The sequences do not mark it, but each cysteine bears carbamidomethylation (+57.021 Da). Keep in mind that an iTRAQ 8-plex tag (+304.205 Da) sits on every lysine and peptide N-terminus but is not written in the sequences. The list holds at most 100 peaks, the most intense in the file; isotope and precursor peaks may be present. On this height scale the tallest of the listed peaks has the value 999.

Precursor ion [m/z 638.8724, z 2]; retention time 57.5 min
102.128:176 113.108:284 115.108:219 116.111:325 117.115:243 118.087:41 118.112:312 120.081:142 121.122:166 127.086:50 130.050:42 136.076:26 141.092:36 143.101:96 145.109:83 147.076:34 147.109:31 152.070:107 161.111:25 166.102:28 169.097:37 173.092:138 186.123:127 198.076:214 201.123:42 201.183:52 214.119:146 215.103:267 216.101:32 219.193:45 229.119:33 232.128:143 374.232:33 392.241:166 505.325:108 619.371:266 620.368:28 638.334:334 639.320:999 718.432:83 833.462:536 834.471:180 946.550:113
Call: SLNVDIVNV
Reliability: almost certain
Runners-up: none
Modifications: only the fixed ones | Chemical formula: C49[13C]7H97N14[15N]O18 | Precursor error: -3.0 ppm | Share of listed intensity explained: 55% | Bond coverage: 7 of 8 | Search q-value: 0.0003 | From protein: Prolyl endopeptidase (Dmel\CG5355, Q9VKW5) | Protein positions: 748-756 | Organism: Drosophila melanogaster | Neutral mass: 1275.730 Da | Residues whose order the peaks leave open: N8-V9
Labelled peaks: 113.11 [tag reporter], 115.11 [tag reporter], 116.11 [tag reporter], 117.12 [tag reporter], 118.11 [tag reporter], 121.12 [tag reporter], 201.12 [DI-CO internal], 214.12 [y2-H2O], 215.10 [y2-NH3], 229.12 [DI internal], 232.13 [y2], 392.24 [b1], 505.33 [b2], 619.37 [b3], 718.43 [b4], 833.46 [b5], 834.47 [b5 13C], 946.55 [b6]

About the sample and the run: Sample: Drosophila melanogaster. Recorded for this sample: material: male reproductive system (testis, accessory gland, ejaculatory duct, ejaculatory bulb); extract: TiO2 phosphopeptide enrichment; mixed conditions: Wolbachia wMel-infected and uninfected males, 3 replicates each. Enzyme used for proteolysis: trypsin. The instrument in this experiment was Q Exactive HF; ions were fragmented by HCD.